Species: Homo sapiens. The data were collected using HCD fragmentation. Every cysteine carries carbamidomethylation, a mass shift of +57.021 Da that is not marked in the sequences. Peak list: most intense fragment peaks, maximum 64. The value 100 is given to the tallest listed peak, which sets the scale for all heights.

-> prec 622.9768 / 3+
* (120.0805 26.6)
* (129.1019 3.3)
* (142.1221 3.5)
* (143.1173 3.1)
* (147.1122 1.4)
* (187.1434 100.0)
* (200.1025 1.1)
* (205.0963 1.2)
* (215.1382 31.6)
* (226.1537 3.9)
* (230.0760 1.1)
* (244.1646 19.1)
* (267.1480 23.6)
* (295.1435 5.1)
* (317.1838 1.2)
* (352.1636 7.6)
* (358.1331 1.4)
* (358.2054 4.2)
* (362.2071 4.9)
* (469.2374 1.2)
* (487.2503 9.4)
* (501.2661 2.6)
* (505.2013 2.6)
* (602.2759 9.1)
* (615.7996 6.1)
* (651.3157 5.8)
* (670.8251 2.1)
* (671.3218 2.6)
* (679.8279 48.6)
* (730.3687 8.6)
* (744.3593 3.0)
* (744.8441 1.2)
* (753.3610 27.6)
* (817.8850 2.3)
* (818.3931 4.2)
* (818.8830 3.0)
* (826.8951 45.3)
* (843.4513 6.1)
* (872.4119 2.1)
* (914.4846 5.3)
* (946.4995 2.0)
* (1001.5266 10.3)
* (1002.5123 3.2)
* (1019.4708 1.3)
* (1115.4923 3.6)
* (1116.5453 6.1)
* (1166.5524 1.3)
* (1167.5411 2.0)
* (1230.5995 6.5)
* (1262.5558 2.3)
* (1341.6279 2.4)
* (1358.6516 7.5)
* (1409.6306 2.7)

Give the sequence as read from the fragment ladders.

The precursor is at m/z 622.9768, its charge is 3+, and its neutral mass is 1865.909 Da.

y series, reading in from the C-terminus, initial value water plus a proton (19.018):
y1 147.1122: +128.0944 = K
y2 244.1646: +97.0524 = P
y3 358.2054: +114.0408 = N
y4 487.2503: +129.0449 = E
y5 602.2759: +115.0256 = D
y6 730.3687: +128.0928 = K
y7 843.4513: +113.0826 = L/I
y8 914.4846: +71.0333 = A
y9 1001.5266: +87.0420 = S
y10 1116.5453: +115.0187 = D
y11 1230.5995: +114.0542 = N
y? 1358.6516: +128.0521 = maybe Q, or A + G; order not shown
Last y ion to MH+: 508.26 = residues not identified by this step

Stepping through the b ions from the N-terminus, beginning from a proton (1.007):
b2 215.1382: +214.1309 = maybe L/I + T; order not shown
b3 362.2071: +147.0689 = F

The complement of y 1358.6516 lies 147.06 from b 362.2071: F

Result: <214.1309>FF<128.0521>NDSALKDENPK, incomplete where a mass is shown. L is written for L/I.

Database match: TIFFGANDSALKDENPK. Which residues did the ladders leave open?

Gap 214.1309 -> TI (214.132)
Gap 128.0521 -> GA (128.059)
The peptide's calculated mass is 1865.916 Da.

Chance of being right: 0.99
Fragment annotation: 120.0805 = immonium F; 129.1019 = y_1-18; 147.1122 = y_1; 187.1434 = a_2; 205.0963 = int(FG); 215.1382 = b_2; 226.1537 = y_2-18; 230.0760 = int(ND); 244.1646 = y_2; 267.1480 = int(FF-28); 295.1435 = int(FF); 352.1636 = int(FFG); 358.1331 = int(GAND); 358.2054 = y_3; 362.2071 = b_3; 469.2374 = y_4-18; 487.2503 = y_4; 501.2661 = y_9^2; 602.2759 = y_5; 615.7996 = y_11^2; 651.3157 = y_12^2; 670.8251 = y_13-18^2; 671.3218 = y_13-17^2; 679.8279 = y_13^2; 730.3687 = y_6; 744.3593 = y_14-18^2; 744.8441 = y_14-17^2; 753.3610 = y_14^2; 817.8850 = y_15-18^2; 818.3931 = y_15-17^2; 826.8951 = y_15^2; 843.4513 = y_7; 914.4846 = y_8; 1001.5266 = y_9; 1116.5453 = y_10; 1230.5995 = y_11; 1341.6279 = y_13-17; 1358.6516 = y_13